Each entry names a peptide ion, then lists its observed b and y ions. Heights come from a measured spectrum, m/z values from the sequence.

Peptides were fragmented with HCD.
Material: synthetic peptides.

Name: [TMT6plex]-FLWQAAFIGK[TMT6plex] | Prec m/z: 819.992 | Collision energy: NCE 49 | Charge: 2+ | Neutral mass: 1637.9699
376.276: 0.100 y1+
377.239: 1.000 b1+
433.297: 0.240 y2+
490.323: 0.570 b2+
546.381: 0.090 y3+
676.402: 0.200 b3+
693.450: 0.120 y4+
764.487: 0.030 y5+
804.461: 0.190 b4+
835.524: 0.020 y6+
875.498: 0.130 b5+
946.535: 0.060 b6+
$$$$

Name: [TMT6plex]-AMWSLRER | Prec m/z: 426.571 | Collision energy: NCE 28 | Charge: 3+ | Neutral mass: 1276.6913
175.119: 0.861 y1+
230.635: 0.056 y3++
287.177: 0.139 y4++
301.207: 0.250 b1+
304.162: 0.222 y2+
330.693: 0.083 y5++
423.733: 0.083 y6++
432.248: 1.000 b2+
460.263: 0.056 y3+
487.776: 0.306 b6++
489.253: 0.194 y7++
552.297: 0.611 b7++
573.347: 0.083 y4+
618.327: 0.222 b3+
660.379: 0.028 y5+
705.359: 0.194 b4+
$$$$

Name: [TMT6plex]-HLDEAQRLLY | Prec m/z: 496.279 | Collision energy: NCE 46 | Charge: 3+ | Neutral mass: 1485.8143
182.081: 0.110 y1+
184.118: 0.140 b1++
240.660: 0.020 b2++
298.174: 0.240 b3++
362.695: 0.080 b4++
367.229: 1.000 b1+
398.214: 0.030 b5++
480.313: 0.110 b2+
540.293: 0.060 b7++
564.350: 0.050 y4+
595.340: 0.310 b3+
692.409: 0.070 y5+
724.383: 0.100 b4+
763.446: 0.100 y6+
795.420: 0.070 b5+
892.489: 0.040 y7+
923.478: 0.040 b6+
1007.516: 0.040 y8+
1120.600: 0.010 y9+
$$$$

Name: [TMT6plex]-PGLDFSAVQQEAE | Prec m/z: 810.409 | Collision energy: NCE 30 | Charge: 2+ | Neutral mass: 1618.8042
148.060: 0.180 y1+
219.098: 0.150 y2+
348.140: 0.040 y3+
476.199: 0.060 y4+
497.328: 0.060 b3+
604.257: 0.040 y5+
612.355: 0.210 b4+
759.424: 0.140 b5+
846.456: 0.230 b6+
917.493: 1.000 b7+
1016.561: 0.960 b8+
1144.620: 0.490 b9+
1272.679: 0.090 b10+
$$$$

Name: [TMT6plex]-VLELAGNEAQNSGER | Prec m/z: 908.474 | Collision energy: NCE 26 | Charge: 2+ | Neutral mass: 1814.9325
175.119: 0.370 y1+
304.162: 0.020 y2+
329.239: 1.000 b1+
361.183: 0.070 y3+
442.323: 0.500 b2+
448.215: 0.100 y4+
562.258: 0.100 y5+
571.365: 0.900 b3+
684.449: 0.570 b4+
690.317: 0.080 y6+
755.486: 0.540 b5+
761.354: 0.350 y7+
812.508: 0.120 b6+
890.396: 0.080 y8+
926.551: 0.090 b7+
1004.439: 0.090 y9+
1055.593: 0.230 b8+
1061.461: 0.450 y10+
1126.631: 0.100 b9+
1132.498: 0.430 y11+
1245.582: 0.320 y12+
1254.689: 0.090 b10+
1368.732: 0.040 b11+
1374.624: 0.250 y13+
1487.708: 0.410 y14+
1512.786: 0.010 b13+
1641.828: 0.100 b14+
$$$$

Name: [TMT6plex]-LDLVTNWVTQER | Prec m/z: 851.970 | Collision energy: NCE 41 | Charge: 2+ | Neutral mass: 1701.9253
175.119: 0.480 y1+
304.162: 0.080 y2+
343.254: 0.230 b1+
432.220: 0.070 y3+
458.281: 1.000 b2+
533.268: 0.100 y4+
571.365: 0.380 b3+
632.336: 0.060 y5+
670.434: 0.260 b4+
771.481: 0.120 b5+
818.416: 0.060 y6+
885.524: 0.250 b6+
932.458: 0.050 y7+
1033.506: 0.090 y8+
1071.604: 0.060 b7+
1132.575: 0.070 y9+
1170.672: 0.010 b8+
1245.659: 0.160 y10+
1360.686: 0.070 y11+
1528.821: 0.030 b11+
$$$$

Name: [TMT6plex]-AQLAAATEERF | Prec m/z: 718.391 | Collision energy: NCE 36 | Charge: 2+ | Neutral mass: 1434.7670
166.086: 0.060 y1+
301.207: 0.930 b1+
322.187: 0.620 y2+
429.266: 0.910 b2+
451.230: 1.000 y3+
542.350: 0.700 b3+
613.387: 0.830 b4+
635.851: 0.250 b10++
684.424: 0.780 b5+
752.357: 0.140 y6+
755.461: 0.560 b6+
823.394: 0.190 y7+
856.509: 0.260 b7+
894.432: 0.320 y8+
985.552: 0.390 b8+
1007.516: 0.230 y9+
1114.594: 0.180 b9+
1135.574: 0.360 y10+
$$$$

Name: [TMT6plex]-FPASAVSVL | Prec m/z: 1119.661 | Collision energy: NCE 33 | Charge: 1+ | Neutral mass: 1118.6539
231.170: 0.010 y2+
318.202: 0.010 y3+
377.239: 1.000 b1+
474.291: 0.080 b2+
545.328: 0.250 b3+
632.361: 0.400 b4+
703.398: 0.720 b5+
743.430: 0.150 y8+
802.466: 0.580 b6+
889.498: 0.560 b7+
988.567: 0.190 b8+
$$$$

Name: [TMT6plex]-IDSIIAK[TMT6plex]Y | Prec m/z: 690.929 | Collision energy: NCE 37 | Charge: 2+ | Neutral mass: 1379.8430
182.081: 0.020 y1+
343.254: 0.360 b1+
458.281: 1.000 b2+
539.339: 0.390 y2+
545.313: 0.600 b3+
600.392: 0.360 b7++
610.376: 0.700 y3+
658.397: 0.780 b4+
723.460: 0.500 y4+
771.481: 0.650 b5+
836.544: 0.140 y5+
842.518: 0.440 b6+
923.576: 0.550 y6+
1038.603: 0.440 y7+
$$$$

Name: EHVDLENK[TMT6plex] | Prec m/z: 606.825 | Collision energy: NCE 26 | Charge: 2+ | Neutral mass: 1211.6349
267.109: 1.000 b2+
366.177: 0.780 b3+
376.276: 0.190 y1+
481.204: 0.230 b4+
490.319: 0.620 y2+
542.303: 0.300 y7++
594.288: 0.180 b5+
619.361: 0.740 y3+
723.331: 0.170 b6+
732.445: 0.410 y4+
847.472: 0.950 y5+
946.541: 0.910 y6+
$$$$

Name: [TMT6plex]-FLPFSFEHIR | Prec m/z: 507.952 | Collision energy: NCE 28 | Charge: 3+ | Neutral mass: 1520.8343
175.119: 0.070 y1+
213.135: 0.070 y3++
277.656: 0.040 y4++
288.203: 0.070 y2+
351.190: 0.160 y5++
377.239: 0.100 b1+
394.706: 0.180 y6++
425.262: 0.240 y3+
490.323: 1.000 b2+
516.767: 0.070 y8++
554.305: 0.280 y4+
587.375: 0.020 b3+
617.827: 0.060 b8++
674.369: 0.010 b9++
701.373: 0.270 y5+
734.444: 0.230 b4+
788.405: 0.500 y6+
821.476: 0.170 b5+
935.473: 0.100 y7+
968.544: 0.020 b6+
1032.526: 0.020 y8+
1097.587: 0.040 b7+
$$$$

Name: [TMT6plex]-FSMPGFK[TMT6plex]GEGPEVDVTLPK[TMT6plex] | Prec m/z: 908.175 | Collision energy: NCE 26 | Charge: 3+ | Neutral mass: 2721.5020
376.276: 0.090 y1+
377.239: 0.130 b1+
464.271: 0.160 b2+
473.328: 1.000 y2+
586.413: 0.130 y3+
595.311: 0.300 b3+
613.863: 0.010 y9++
627.359: 0.110 b7++
655.870: 0.050 b8++
687.460: 0.220 y4+
706.895: 0.030 y11++
720.391: 0.400 b9++
748.902: 0.180 b10++
786.529: 0.260 y5+
797.429: 0.020 b11++
861.950: 0.260 b12++
896.454: 0.030 b6+
901.556: 0.170 y6+
911.484: 0.200 b13++
914.035: 0.050 y13++
968.998: 0.640 b14++
987.569: 0.020 y14++
1000.624: 0.080 y7+
1016.080: 0.020 y15++
1018.532: 0.230 b15++
1064.606: 0.470 y16++
1069.056: 0.300 b16++
1125.598: 0.340 b17++
1129.667: 0.020 y8+
1130.127: 0.060 y17++
1173.643: 0.140 y18++
1174.124: 0.140 b18++
1226.719: 0.070 y9+
1253.712: 0.030 b7+
1439.776: 0.030 b9+
1469.805: 0.060 y12+
1496.797: 0.020 b10+
$$$$

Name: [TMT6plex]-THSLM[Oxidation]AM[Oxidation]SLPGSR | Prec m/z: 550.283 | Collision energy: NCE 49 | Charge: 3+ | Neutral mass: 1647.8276
175.119: 0.540 y1+
208.616: 0.090 y4++
234.642: 0.650 b2++
262.151: 0.060 y2+
278.158: 0.790 b3++
319.172: 0.160 y3+
331.218: 0.540 b1+
334.700: 0.280 b4++
408.218: 0.290 b5++
416.225: 1.000 y4+
443.736: 0.040 b6++
468.277: 0.700 b2+
529.309: 0.160 y5+
555.309: 0.630 b3+
616.341: 0.290 y6+
668.393: 0.140 b4+
$$$$